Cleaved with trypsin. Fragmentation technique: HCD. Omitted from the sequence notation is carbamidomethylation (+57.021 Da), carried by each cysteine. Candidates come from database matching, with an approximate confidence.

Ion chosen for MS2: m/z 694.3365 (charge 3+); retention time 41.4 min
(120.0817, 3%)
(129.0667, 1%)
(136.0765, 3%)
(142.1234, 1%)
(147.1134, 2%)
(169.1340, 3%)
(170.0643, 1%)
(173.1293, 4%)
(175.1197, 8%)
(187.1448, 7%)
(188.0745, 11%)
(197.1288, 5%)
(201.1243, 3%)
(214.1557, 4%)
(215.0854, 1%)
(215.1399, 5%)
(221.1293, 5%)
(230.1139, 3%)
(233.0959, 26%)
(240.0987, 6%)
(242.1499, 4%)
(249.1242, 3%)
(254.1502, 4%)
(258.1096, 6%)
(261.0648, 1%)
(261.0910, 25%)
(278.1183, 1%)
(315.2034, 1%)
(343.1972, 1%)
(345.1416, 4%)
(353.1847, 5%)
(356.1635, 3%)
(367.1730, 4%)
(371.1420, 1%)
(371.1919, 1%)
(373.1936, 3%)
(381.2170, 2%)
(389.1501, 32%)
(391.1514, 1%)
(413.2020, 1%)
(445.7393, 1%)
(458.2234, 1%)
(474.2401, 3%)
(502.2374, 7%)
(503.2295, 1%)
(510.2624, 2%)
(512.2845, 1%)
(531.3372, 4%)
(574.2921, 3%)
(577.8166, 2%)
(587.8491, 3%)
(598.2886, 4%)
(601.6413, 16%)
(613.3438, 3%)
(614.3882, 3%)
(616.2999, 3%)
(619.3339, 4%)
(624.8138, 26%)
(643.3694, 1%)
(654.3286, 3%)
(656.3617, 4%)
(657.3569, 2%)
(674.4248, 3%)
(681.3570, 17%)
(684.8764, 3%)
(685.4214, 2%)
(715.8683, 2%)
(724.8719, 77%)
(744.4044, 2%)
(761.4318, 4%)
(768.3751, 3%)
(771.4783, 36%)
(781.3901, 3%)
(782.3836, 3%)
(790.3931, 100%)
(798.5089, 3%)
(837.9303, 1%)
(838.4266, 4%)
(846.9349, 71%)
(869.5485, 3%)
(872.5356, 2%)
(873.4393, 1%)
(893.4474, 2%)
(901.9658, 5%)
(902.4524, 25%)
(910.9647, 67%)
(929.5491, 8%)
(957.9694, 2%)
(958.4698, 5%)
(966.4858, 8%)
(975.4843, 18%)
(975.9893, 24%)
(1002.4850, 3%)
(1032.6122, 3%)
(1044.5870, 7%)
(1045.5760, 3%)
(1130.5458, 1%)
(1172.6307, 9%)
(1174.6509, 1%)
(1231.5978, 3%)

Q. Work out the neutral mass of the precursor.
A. Applying (m/z − 1.00728) × 3 yields 2079.988 Da.

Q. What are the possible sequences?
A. MEQLMSITQEETESLRR
Assignment confidence: 99%

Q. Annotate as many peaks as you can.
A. 173.13 is internal SI-CO, 175.12 is y1, 187.14 is internal IT-CO, 197.13 is internal IT-H2O, 201.12 is internal SI, 214.16 is internal QL-CO, 215.14 is internal IT, 230.11 is internal TQ, 233.10 is a2, 240.10 is internal EQ-H2O, 242.15 is internal QL, 258.11 is internal EQ, 261.09 is b2, 343.20 is internal ITQ, 353.18 is internal EQL-H2O, 371.14 is b3-H2O, 371.19 is internal EQL, 373.19 is internal QLM, 381.22 is y6(2+), 389.15 is b3, 445.74 is y7(2+), 474.24 is a4, 502.24 is b4, 510.26 is y8(2+), 531.34 is y4, 574.29 is y9(2+), 616.30 is y10-NH3(2+), 624.81 is y10(2+), 681.36 is y11(2+), 715.87 is y12-H2O(2+), 724.87 is y12(2+), 744.40 is y6-NH3, 761.43 is y6, 781.39 is y13-H2O(2+), 790.39 is y13(2+), 837.93 is y14-H2O(2+), 838.43 is y14-NH3(2+), 846.93 is y14(2+), 873.44 is y7-NH3, 901.97 is y15-H2O(2+), 902.45 is y15-NH3(2+), 910.96 is y15(2+), 966.49 is y16-H2O(2+), 975.48 is y16(2+), 975.99 is y16(2+) iso1, 1002.49 is y8-NH3, 1130.55 is y9-NH3, 1231.60 is y10-NH3

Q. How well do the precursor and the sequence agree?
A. The expected m/z is 694.3382, making the error -2.5 ppm.

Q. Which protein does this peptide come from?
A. E3 ubiquitin-protein ligase LRSAM1 (LRSAM1, Q6UWE0), residues 366 to 382.

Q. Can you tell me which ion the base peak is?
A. At m/z 790.3931: y13(2+), corresponding to the last 13 residues (MSITQEETESLRR), charge 2+.

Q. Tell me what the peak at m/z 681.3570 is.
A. Ion: y11(2+). m/z: 681.3570. Corresponds to the last 11 residues (ITQEETESLRR), charge 2+.